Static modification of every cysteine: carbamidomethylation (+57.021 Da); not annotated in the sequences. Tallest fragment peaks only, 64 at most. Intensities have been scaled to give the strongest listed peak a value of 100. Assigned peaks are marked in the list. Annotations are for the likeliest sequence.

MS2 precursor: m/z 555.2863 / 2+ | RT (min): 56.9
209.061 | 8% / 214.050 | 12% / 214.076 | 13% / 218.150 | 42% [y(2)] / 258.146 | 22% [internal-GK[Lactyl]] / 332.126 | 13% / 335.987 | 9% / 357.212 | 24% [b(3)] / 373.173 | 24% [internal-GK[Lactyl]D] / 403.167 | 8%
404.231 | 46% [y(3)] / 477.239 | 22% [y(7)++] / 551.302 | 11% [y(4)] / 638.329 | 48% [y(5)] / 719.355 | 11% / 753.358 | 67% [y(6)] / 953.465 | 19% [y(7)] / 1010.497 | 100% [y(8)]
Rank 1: VGK[Lactyl]DSFWAK
Conf.: strong
Modified residues: lactylation on K3; Elemental formula: C52H76N12O15; Calculated mass: 1108.5553 Da; Mass error: +2.5 ppm; Intensity explained: 85%; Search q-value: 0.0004; Neutral mass: 1108.558 Da; Order not fixed by the main ion series: A8-K9

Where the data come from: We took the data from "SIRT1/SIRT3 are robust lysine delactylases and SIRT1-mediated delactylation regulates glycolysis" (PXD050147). Sample from Homo sapiens. Recorded for this sample: strain: HepG2; material: cells; health: hepatoblastoma; genotype: SIRT1 knockout; extract: lysine lactylation peptide enrichment (pan anti-Kla). Protease for the digest: trypsin. Mass spectrometer Q Exactive HF, fragmentation HCD.